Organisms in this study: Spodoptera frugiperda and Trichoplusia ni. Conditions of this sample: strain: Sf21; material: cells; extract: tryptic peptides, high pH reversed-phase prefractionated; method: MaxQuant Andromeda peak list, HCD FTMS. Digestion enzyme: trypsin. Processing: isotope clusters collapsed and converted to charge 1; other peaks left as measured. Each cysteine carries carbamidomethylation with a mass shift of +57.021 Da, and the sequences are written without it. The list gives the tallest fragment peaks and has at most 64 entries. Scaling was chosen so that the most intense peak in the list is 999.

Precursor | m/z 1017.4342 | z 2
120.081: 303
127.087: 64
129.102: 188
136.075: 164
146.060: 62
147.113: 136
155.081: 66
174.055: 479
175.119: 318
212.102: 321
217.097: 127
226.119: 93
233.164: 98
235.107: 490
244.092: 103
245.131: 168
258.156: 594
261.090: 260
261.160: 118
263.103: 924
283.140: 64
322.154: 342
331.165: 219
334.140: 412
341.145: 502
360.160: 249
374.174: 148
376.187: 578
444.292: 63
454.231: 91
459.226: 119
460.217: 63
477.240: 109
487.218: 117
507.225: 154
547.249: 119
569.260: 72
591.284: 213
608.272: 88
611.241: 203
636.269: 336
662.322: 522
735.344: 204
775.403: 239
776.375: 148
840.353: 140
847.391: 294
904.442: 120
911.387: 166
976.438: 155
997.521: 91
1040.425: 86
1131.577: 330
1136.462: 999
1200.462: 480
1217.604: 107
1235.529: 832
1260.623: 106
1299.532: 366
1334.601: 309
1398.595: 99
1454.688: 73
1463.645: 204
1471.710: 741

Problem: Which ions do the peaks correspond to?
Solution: y10-CH4SO+ 1136.46 | b2+ 263.10 | y11-CH4SO+ 1235.53 | y2-CH4SO+ 258.16 | b3+ 376.19 | a2+ 235.11 | y10+ 1200.46 | y11+ 1299.53 | y2+ 322.15 | b5+ 636.27 | y1+ 175.12 | y12-CH4SO+ 1334.60 | Imm-F 120.08 | y8-CH4SO+ 847.39 | int. MEV 360.16 | b6+ 735.34 | y13-CH4SO+ 1463.65 | y5+ 611.24 | y8+ 911.39 | b8-H2O+ 976.44 | b4+ 507.23 | int. IME 374.17 | y7+ 840.35 | y5-CH4SO+ 547.25 | int. MEVV 459.23 | y12+ 1398.60 | a5+ 608.27 | y9+ 1040.43 | y4-CH4SO+ 460.22

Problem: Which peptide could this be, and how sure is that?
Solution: N[+0.9840]FIMEVVCEATQSSDM[+15.9949]R
Certainty: 98%
Not ruled out: none

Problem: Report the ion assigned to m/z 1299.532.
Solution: The peak at m/z 1299.532 is y11+: the last 11 residues (VCEATQSSDMR), charge 1+.

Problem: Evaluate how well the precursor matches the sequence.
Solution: Expected m/z 1017.4343; deviation -0.1 ppm.